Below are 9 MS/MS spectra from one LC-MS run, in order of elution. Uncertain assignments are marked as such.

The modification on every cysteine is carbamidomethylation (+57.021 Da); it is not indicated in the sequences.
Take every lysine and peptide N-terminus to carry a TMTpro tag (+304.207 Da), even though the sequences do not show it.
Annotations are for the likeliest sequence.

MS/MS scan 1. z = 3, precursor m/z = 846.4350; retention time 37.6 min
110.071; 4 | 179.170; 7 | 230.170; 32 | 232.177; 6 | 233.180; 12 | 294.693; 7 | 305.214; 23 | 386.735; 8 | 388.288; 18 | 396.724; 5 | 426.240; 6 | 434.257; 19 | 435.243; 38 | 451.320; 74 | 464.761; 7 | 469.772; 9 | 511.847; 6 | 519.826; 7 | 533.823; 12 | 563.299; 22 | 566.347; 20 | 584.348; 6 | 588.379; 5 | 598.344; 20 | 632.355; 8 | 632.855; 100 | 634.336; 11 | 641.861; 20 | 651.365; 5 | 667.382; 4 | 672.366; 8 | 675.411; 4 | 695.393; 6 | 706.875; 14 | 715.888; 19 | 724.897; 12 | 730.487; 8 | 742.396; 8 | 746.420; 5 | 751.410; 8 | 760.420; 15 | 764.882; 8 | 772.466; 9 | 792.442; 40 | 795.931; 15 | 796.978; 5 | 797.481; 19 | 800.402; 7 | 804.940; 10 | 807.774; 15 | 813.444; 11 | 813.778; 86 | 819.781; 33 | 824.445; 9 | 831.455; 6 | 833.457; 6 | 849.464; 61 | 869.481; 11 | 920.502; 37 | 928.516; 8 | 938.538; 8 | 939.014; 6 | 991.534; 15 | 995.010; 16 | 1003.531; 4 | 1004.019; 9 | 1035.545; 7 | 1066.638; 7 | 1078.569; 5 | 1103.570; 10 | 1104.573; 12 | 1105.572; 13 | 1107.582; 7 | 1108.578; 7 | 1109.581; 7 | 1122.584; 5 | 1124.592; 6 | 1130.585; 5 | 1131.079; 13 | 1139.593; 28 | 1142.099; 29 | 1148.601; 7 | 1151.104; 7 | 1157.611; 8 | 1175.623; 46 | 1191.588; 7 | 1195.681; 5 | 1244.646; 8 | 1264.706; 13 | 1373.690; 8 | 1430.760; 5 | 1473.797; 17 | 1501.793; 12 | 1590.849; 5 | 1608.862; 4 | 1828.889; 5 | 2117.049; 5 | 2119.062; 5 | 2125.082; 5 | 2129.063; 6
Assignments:
- y1, 451.320
- y2, 566.347
- y3, 695.393
- y4, 792.442
- y4(2+), 396.724
- y5, 849.464
- y6, 920.502
- y7, 991.534
- y8, 1078.569
- y9, 1175.623
- b1, 434.257
- b2, 563.299
- b3, 634.336
- b4, 1066.638
- b4(2+), 533.823
- b5, 1195.681
- b5(2+), 598.344
- y5-18, 831.455
- y9-18, 1157.611
- y10-98, 1244.646
- y11-98, 1373.690
- y13-98(2+), 939.014
- y14-98(2+), 1003.531
- b6-98, 1264.706
- b6-98(2+), 632.855
- b8-98(2+), 724.897
- b8-18(2+), 764.882
- b9-98(2+), 760.420
- b9-18(2+), 800.402
- b10-98, 1590.849
- b10-98(2+), 795.931
- b11-98(2+), 824.445
- b14-98(2+), 995.010
- precursor-98(3+), 813.778
- tag ion, 305.214
Possible sequences:
1) EEAKES[Phospho]PSAAGPEDK [confident]

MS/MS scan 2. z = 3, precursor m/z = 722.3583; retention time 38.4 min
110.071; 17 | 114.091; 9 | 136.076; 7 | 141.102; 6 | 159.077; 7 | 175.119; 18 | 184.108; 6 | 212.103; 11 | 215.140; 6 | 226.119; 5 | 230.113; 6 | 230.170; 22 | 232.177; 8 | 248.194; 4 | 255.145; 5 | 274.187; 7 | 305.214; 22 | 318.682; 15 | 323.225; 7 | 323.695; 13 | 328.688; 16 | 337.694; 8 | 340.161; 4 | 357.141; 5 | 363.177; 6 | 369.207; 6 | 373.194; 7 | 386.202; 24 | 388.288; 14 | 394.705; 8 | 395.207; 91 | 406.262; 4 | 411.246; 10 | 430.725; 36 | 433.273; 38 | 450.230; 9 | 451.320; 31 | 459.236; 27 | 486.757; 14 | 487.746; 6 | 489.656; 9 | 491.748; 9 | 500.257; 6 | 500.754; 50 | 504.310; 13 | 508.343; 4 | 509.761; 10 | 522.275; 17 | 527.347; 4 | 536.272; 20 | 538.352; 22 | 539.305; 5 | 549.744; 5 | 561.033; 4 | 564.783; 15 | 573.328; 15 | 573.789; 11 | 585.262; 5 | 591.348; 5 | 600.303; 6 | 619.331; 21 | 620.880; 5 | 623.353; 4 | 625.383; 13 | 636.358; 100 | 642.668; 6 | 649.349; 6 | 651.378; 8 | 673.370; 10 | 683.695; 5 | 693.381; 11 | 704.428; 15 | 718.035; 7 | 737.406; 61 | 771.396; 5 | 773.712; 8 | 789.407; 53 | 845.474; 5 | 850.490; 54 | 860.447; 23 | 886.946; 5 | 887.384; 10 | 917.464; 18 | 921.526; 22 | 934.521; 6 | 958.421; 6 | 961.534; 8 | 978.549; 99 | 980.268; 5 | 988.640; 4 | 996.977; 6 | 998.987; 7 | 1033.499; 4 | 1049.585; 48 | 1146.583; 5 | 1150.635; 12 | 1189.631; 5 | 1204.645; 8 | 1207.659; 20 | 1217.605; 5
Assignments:
- y1, 175.119
- y2, 274.187
- y3, 411.246
- y4, 539.305
- y5, 636.358
- y5(2+), 318.682
- y6, 737.406
- y6(2+), 369.207
- y7, 850.490
- y8, 921.526
- y9, 978.549
- y10, 1049.585
- y11, 1150.635
- y12, 1207.659
- b1, 433.273
- b2, 504.310
- b5, 887.384
- b6, 958.421
- y4-17, 522.275
- y5-17, 619.331
- b3-98, 573.328
- b5-98, 789.407
- b6-98, 860.447
- b7-98, 917.464
- b11-98, 1217.605
- internal-GT, 159.077
- internal-AGT-18, 212.103
- internal-LT, 215.140
- internal-PQ, 226.119
- internal-AGT, 230.113
- internal-PQH, 363.177
- Imm-H, 110.071
- tag ion, 305.214
Possible sequences:
1) QAS[Phospho]TDAGTAGALTPQHVR [tentative]
2) QAST[Phospho]DAGTAGALTPQHVR [tentative]

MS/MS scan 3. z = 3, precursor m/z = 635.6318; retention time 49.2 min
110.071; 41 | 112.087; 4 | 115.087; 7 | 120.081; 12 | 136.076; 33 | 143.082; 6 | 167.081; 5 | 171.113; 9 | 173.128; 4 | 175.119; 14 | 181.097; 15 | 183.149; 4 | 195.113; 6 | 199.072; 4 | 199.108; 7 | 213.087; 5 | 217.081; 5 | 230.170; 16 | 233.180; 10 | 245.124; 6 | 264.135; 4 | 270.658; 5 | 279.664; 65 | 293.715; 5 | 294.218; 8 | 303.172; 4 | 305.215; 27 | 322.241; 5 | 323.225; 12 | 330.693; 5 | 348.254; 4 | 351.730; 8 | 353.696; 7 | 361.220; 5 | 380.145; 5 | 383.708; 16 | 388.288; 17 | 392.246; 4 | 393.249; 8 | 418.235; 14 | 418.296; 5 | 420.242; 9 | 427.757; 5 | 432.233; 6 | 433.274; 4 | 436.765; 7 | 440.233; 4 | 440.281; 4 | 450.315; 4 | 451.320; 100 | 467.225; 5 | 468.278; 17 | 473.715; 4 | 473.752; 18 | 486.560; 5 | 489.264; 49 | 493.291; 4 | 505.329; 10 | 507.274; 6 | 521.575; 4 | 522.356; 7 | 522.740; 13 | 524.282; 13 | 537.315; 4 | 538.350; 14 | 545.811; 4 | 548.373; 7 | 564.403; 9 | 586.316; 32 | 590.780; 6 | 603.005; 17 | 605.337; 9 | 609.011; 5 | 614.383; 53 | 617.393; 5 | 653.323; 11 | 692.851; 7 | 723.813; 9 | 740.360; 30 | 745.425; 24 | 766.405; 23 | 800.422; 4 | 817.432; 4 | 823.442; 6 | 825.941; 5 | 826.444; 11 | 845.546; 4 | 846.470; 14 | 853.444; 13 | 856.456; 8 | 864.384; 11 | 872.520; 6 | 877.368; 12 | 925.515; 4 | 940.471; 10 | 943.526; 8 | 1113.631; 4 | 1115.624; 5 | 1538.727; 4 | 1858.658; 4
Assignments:
- y1, 451.320
- y2, 614.383
- y3, 745.425
- y4, 846.470
- y5, 943.526
- b1, 420.242
- y5-18, 925.515
- b2-98, 489.264
- b3-98, 586.316
- b5-98, 864.384
- a1, 392.246
- Imm-Y, 136.076
- tag ion, 305.215
Possible sequences:
1) DS[Phospho]PPT[Phospho]PTMYK [confident]

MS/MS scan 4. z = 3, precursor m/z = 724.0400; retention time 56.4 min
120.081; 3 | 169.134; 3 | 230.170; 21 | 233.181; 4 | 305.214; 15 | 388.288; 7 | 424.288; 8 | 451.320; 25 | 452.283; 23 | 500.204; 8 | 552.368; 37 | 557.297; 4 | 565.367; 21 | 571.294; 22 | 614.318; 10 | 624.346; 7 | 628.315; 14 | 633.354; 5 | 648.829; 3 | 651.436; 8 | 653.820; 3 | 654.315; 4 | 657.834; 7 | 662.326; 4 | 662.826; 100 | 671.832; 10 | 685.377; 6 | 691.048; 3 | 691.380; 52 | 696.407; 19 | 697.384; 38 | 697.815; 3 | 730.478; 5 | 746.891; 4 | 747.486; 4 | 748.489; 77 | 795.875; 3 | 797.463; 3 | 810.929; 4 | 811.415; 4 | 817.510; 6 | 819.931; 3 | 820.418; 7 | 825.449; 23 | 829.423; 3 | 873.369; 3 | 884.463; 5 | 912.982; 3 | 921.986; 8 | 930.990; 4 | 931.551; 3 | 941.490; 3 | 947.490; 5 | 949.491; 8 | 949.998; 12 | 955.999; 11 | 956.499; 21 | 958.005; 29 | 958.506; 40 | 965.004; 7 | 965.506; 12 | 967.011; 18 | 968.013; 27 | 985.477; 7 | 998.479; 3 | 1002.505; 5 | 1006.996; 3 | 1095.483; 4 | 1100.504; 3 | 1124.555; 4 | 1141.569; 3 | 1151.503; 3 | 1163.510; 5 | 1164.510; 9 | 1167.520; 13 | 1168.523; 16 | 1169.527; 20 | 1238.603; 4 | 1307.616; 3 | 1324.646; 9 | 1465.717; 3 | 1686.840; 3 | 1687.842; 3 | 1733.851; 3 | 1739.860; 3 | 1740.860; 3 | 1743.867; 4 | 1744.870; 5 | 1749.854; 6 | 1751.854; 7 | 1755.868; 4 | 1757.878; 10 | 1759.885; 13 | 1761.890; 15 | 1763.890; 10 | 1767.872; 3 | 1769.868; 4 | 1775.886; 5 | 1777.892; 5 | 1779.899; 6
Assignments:
- y1, 451.320
- y2, 552.368
- y3, 651.436
- y4, 748.489
- b1, 452.283
- b2, 565.367
- b3, 696.407
- b4, 825.449
- b5, 985.477
- b6(2+), 571.294
- b7(2+), 628.315
- y4-18, 730.478
- y5-98, 817.510
- y6-98, 931.551
- y8-98(2+), 624.346
- y11-98(2+), 810.929
- b6-17, 1124.555
- b7-17, 1238.603
- b8-98, 1324.646
- b8-98(2+), 662.826
- b11-98(2+), 811.415
- a1, 424.288
- precursor-98(3+), 691.380
- Imm-F, 120.081
- tag ion, 305.214
Possible sequences:
1) FLMECRNS[Phospho]PVTK [confident]

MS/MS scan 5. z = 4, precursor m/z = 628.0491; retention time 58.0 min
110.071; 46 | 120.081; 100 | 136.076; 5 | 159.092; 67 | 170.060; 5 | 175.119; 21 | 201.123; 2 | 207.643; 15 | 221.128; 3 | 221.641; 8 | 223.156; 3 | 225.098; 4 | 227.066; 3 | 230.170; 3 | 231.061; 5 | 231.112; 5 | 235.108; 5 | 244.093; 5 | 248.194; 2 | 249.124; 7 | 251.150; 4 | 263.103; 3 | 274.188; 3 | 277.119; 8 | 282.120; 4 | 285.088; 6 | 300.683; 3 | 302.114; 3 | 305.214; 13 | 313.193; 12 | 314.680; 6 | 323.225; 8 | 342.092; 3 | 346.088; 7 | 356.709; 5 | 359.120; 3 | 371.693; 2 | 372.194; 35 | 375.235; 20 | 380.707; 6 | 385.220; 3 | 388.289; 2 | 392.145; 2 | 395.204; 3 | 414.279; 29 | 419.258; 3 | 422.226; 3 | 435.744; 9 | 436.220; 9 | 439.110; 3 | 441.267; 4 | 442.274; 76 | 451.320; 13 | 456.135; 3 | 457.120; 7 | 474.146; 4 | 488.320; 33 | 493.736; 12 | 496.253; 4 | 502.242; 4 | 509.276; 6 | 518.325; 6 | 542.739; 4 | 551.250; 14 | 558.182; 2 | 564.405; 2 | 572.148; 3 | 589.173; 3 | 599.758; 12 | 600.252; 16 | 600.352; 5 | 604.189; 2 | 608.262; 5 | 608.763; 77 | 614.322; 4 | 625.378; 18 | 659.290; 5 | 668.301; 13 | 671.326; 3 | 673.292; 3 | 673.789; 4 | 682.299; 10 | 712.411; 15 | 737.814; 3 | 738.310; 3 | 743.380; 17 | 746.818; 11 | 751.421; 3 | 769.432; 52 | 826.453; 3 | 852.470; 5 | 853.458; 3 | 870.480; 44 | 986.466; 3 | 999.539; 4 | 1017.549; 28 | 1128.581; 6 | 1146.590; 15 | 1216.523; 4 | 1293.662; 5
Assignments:
- y1, 175.119
- y2, 274.188
- y3, 375.235
- y4, 488.320
- y5, 625.378
- y5(2+), 313.193
- y6, 712.411
- y6(2+), 356.709
- y7, 769.432
- y7(2+), 385.220
- y8, 870.480
- y8(2+), 435.744
- y9, 1017.549
- y9(2+), 509.276
- y10, 1146.590
- y11, 1293.662
- b1, 442.274
- b1(2+), 221.641
- b2(2+), 314.680
- b3, 743.380
- b3(2+), 372.194
- b4(2+), 436.220
- b5, 986.466
- b5(2+), 493.736
- b6(2+), 551.250
- b7, 1216.523
- b7(2+), 608.763
- b8(2+), 682.299
- b9(2+), 746.818
- y7-18, 751.421
- y8-18, 852.470
- y8-17, 853.458
- y9-18, 999.539
- y10-18, 1128.581
- b6-17(2+), 542.739
- b7-18(2+), 599.758
- b7-17(2+), 600.252
- b8-18(2+), 673.292
- b8-17(2+), 673.789
- b9-18(2+), 737.814
- b9-17(2+), 738.310
- a1, 414.279
- a2, 600.352
- internal-TV, 201.123
- internal-FT-28, 221.128
- internal-HL-28, 223.156
- internal-SH, 225.098
- internal-DD, 231.061
- internal-FT-18, 231.112
- internal-DF-28, 235.108
- internal-DQ, 244.093
- internal-FT, 249.124
- internal-HL, 251.150
- internal-DF, 263.103
- internal-FE, 277.119
- internal-GSH, 282.120
- internal-WD, 302.114
- internal-DDD, 346.088
- internal-DQD, 359.120
- internal-DFE, 392.145
- internal-GSHL, 395.204
- internal-DQDD, 474.146
- Imm-H, 110.071
- Imm-F, 120.081
- Imm-W, 159.092
- tag ion, 305.214
Possible sequences:
1) HWDQDDDFEFTGSHLTVR [confident]

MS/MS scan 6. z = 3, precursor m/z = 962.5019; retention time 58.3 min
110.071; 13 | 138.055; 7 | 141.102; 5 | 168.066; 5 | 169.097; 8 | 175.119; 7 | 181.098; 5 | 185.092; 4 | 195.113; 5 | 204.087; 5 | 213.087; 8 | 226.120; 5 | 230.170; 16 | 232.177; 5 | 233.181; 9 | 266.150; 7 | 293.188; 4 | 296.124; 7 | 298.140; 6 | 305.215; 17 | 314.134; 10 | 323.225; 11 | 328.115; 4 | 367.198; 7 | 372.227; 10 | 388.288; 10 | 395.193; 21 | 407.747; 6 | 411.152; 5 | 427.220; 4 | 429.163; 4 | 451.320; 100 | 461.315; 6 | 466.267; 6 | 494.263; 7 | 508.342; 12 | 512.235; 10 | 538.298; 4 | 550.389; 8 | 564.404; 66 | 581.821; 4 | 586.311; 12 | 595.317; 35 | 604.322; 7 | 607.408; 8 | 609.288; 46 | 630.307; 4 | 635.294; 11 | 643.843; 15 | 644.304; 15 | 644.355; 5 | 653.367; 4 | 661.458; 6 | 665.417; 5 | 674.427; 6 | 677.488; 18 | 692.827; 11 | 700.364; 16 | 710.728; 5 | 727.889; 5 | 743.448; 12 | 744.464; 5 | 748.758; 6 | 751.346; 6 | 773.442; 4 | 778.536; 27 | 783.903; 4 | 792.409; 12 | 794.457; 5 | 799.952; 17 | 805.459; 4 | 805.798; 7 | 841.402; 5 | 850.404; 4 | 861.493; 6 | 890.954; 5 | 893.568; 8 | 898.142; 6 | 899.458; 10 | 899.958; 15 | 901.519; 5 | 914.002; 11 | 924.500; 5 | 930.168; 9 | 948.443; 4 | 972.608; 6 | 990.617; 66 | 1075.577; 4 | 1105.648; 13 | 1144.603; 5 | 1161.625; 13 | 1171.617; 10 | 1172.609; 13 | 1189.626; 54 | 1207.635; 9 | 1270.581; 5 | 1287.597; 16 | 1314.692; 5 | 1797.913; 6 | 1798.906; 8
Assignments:
- y1, 451.320
- y2, 564.404
- y3, 677.488
- y4, 778.536
- y5, 893.568
- y6, 990.617
- y7, 1105.648
- y12(2+), 799.952
- b1, 461.315
- b3, 674.427
- b9, 1287.597
- b9(2+), 644.304
- b10(2+), 692.827
- b13(2+), 841.402
- b15(2+), 948.443
- y6-18, 972.608
- b4-98, 743.448
- b4-98(2+), 372.227
- b5-98(2+), 407.747
- b6-98, 901.519
- b8-98, 1075.577
- b8-98(2+), 538.298
- b9-98, 1189.626
- b9-17, 1270.581
- b9-98(2+), 595.317
- b9-18(2+), 635.294
- b10-98(2+), 643.843
- b12-98(2+), 727.889
- b13-98(2+), 792.409
- b15-98, 1797.913
- b15-98(2+), 899.458
- internal-PA-28, 141.102
- internal-PA, 169.097
- internal-DP-28, 185.092
- internal-PP, 195.113
- internal-DP, 213.087
- internal-PPA, 266.150
- internal-PDT-18, 296.124
- internal-PAE, 298.140
- internal-PDT, 314.134
- internal-DPD, 328.115
- internal-PPAE, 395.193
- internal-PDTI, 427.220
- internal-DPDT, 429.163
- internal-PPAEV, 494.263
- internal-PAEVD, 512.235
- internal-PPAEVD, 609.288
- tag ion, 305.215
- b15-98(2+) isotope, 899.958
- b15-98 isotope, 1798.906
Possible sequences:
1) RVNS[Phospho]ASSSNPPAEVDPDTILK [confident]

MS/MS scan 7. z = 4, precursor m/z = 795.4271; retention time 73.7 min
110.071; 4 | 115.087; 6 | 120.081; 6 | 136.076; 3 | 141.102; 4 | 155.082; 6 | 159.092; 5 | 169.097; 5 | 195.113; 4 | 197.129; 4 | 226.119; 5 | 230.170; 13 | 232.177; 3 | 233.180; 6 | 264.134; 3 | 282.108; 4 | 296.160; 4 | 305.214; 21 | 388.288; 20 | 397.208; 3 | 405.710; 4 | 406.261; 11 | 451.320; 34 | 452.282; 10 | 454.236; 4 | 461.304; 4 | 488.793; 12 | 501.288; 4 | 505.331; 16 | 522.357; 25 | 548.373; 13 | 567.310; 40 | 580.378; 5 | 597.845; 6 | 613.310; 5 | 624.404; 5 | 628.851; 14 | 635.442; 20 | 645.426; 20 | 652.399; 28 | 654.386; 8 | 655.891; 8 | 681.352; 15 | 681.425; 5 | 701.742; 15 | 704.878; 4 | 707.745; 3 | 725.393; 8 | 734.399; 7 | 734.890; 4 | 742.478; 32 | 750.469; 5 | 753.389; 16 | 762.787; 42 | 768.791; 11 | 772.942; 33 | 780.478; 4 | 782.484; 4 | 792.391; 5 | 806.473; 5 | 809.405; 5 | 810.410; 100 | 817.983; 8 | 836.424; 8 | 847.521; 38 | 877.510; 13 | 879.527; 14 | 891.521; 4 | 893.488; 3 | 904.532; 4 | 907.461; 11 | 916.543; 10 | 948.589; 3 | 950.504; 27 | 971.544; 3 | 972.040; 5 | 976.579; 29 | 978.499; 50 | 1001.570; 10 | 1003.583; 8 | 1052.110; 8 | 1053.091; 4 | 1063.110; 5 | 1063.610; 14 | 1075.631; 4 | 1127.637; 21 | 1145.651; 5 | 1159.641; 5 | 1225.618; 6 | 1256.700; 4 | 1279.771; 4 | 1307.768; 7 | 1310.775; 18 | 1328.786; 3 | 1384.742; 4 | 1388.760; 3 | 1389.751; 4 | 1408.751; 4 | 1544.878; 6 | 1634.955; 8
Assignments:
- y1, 451.320
- y2, 522.357
- y3, 635.442
- y4, 750.469
- y5, 847.521
- y8, 1225.618
- y8(2+), 613.310
- y14(3+), 734.399
- b1, 452.282
- b2, 567.310
- b3, 753.389
- b4, 810.410
- b5, 907.461
- b6, 978.499
- y2-17, 505.331
- y6-98, 916.543
- y8-98, 1127.637
- y9-98(2+), 780.478
- y11-98(2+), 904.532
- y13-98(2+), 1003.583
- y14-98(2+), 1052.110
- a3, 725.393
- a6, 950.504
- internal-PA-28, 141.102
- internal-GP, 155.082
- internal-PA, 169.097
- internal-PP, 195.113
- internal-GPA, 226.119
- internal-PPT, 296.160
- internal-PPTT, 397.208
- internal-FK, 580.378
- internal-TFK, 681.425
- internal-PTTFK, 879.527
- internal-PPTTFK, 976.579
- Imm-F, 120.081
- Imm-W, 159.092
- tag ion, 305.214
Possible sequences:
1) FDWGPAPPTTFKPNS[Phospho]PDLAK [confident]

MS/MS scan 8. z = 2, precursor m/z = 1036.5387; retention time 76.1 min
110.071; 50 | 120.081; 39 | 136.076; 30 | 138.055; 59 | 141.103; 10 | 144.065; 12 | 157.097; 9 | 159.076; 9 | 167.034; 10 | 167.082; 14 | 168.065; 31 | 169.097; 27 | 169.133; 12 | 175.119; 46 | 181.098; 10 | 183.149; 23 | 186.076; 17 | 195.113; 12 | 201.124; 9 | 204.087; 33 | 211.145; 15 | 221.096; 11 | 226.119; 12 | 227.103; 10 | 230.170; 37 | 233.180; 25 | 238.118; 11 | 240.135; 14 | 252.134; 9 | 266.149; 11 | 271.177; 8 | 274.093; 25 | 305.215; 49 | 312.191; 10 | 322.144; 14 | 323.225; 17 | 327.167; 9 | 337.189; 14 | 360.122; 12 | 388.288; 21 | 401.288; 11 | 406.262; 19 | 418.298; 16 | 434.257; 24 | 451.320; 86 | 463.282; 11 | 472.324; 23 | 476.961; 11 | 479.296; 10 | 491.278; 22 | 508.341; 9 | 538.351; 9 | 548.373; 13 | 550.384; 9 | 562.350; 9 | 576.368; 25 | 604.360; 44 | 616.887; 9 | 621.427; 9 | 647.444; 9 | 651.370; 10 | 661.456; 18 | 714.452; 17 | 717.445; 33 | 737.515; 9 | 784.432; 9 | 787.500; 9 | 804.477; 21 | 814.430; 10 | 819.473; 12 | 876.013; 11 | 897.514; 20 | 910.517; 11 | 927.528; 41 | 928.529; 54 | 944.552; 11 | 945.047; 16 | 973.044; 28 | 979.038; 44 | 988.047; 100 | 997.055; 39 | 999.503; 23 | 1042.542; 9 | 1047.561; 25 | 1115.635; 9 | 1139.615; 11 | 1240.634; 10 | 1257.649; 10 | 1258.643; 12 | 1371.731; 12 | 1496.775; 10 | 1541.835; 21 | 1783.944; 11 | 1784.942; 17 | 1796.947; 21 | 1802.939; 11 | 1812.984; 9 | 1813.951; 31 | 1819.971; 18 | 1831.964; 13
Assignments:
- y1, 175.119
- y3, 401.288
- y4, 472.324
- y6, 714.452
- b1, 434.257
- b2, 491.278
- b3, 604.360
- b4, 717.445
- b5, 804.477
- b7, 1047.561
- y2-17, 271.177
- y9-98, 927.528
- y10-98, 1042.542
- y12-98, 1257.649
- a1, 406.262
- a2, 463.282
- a3, 576.368
- tag ion, 305.215
- y12-98 isotope, 1258.643
Possible sequences:
1) EGLISQDGSS[Phospho]LEALLR [tentative]
2) EGLISQDGS[Phospho]SLEALLR [tentative]

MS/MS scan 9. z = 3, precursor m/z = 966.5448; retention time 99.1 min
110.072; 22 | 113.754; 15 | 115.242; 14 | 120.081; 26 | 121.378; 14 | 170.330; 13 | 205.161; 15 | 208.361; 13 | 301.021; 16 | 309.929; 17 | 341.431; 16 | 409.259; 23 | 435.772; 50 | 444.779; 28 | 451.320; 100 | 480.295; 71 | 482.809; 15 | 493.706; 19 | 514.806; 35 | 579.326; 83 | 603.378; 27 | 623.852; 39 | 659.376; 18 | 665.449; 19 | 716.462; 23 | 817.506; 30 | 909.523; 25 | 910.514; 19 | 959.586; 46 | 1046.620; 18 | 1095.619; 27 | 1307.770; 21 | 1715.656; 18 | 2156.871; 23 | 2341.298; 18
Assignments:
- y1, 451.320
- y3, 665.449
- y5, 909.523
- y7, 1095.619
- y9, 1307.770
- b3, 603.378
- b4, 716.462
- b5, 817.506
- b7, 959.586
- b8, 1046.620
Possible sequences:
1) INALTAASEAACLIVSVDETIK [fairly confident]

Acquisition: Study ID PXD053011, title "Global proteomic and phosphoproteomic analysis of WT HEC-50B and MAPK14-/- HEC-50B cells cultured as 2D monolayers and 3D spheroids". The sample was prepared from Homo sapiens. Sample conditions: strain: HEC-50B; material: cells; time: 12 days culture; extract: phosphopeptides (Fe-NTA enrichment); mixed conditions: wild type and MAPK14 knockout, 2D monolayer and 3D spheroid; fraction: 2. The protein sample was treated with trypsin for digestion. Instrument used: Orbitrap Exploris 480. Fragmentation used: HCD.